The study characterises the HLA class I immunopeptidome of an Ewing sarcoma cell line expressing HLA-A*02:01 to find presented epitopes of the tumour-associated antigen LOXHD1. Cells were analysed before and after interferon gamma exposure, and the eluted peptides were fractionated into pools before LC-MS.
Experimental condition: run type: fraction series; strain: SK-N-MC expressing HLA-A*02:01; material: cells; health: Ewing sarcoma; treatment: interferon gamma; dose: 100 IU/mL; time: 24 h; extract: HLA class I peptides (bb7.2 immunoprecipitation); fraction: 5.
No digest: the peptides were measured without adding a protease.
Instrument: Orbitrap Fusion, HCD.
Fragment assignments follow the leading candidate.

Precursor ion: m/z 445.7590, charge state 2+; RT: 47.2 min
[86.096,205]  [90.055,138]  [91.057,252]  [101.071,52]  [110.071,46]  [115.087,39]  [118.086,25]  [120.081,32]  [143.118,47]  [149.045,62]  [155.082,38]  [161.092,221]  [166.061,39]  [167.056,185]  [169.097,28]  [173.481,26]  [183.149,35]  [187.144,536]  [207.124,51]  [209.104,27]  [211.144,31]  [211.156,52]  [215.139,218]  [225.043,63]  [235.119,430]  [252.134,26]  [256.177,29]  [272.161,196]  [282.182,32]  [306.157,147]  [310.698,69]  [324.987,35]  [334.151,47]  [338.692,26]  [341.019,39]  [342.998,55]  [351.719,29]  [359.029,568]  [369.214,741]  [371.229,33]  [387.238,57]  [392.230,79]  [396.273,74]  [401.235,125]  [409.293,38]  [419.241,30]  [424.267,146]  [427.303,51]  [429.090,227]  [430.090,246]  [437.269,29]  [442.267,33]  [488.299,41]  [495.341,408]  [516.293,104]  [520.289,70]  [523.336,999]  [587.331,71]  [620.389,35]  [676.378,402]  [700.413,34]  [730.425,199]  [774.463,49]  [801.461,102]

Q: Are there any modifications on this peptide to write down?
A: No, none to report.

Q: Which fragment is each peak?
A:
ion	m/z
y1 +A	90.055
y2 +A	161.092
y4 +PL	371.229
y5 +A	442.267
y7 +PH	676.378
y7 2+	338.692
b2 +TL	215.139
b5 +PHA	520.289
b7 +PL	730.425
b8 +A	801.461
b8 2+	401.235
b8-H2O 2+	392.230
a2	187.144
internal APL	282.182
internal PHA	306.157
internal LPHA	419.241
internal PHAPL	516.293
internal PHAPLA	587.331
L/I immonium	86.096
H immonium	110.071

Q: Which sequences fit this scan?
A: TLPHAPLAA
Chance of being right: 99%
Apparently also in the isolation window: RVPAVPPGV (2+, m/z 446.27): y1 118.086, b2 256.177, y3 272.161, y4 369.214, b4 424.267, b5 523.336, b6 620.389, b8 774.463